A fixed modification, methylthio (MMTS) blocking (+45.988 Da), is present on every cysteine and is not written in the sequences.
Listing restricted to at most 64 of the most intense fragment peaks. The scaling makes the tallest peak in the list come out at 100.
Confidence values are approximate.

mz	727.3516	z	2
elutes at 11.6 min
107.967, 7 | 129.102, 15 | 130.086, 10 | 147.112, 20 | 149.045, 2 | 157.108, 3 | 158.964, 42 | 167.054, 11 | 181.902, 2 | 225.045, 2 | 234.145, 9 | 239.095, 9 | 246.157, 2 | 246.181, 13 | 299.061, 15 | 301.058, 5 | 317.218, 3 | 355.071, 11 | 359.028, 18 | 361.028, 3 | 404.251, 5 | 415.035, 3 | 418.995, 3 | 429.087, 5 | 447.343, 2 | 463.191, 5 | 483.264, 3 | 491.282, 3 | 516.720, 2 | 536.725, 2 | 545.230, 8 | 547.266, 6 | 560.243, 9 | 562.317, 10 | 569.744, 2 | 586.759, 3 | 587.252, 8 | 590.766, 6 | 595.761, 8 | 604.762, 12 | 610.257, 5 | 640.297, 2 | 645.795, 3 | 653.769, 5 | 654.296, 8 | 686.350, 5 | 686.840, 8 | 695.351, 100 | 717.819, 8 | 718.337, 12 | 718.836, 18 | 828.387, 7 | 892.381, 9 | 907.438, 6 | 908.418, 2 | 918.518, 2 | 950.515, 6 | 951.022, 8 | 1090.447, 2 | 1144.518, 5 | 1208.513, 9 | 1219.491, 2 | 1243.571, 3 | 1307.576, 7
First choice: RKM[Oxidation]DETDASSAVK, probability 0.99
Formula: C57H100N18O24S | Calculated mass: 1452.6879 Da | Intensity explained: 55% | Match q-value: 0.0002 | Organism: Homo sapiens | Stretches of unproven order: R1-D4, E5-D7
Annotated peaks: 129.102 = y1-18; 130.086 = y1-17; 147.112 = y1; 246.181 = y2; 317.218 = y3; 404.251 = y4; 483.264 = b4-64; 491.282 = y5; 516.720 = b9-18^2; 547.266 = b4; 560.243 = b10-18^2; 562.317 = y6; 595.761 = b11-18^2; 604.762 = b11^2; 640.297 = y12-18^2; 654.296 = b12^2; 695.351 = precursor-64^2; 718.337 = precursor-18^2; 718.836 = precursor-17^2; 828.387 = b7-64; 892.381 = b7; 907.438 = y9; 1144.518 = b11-64; 1208.513 = b11; 1307.576 = b12

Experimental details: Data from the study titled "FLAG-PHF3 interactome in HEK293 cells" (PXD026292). The sample under study is from Homo sapiens. The peptides come from proteins digested with trypsin. Fragment spectra were generated by HCD and measured on Q Exactive.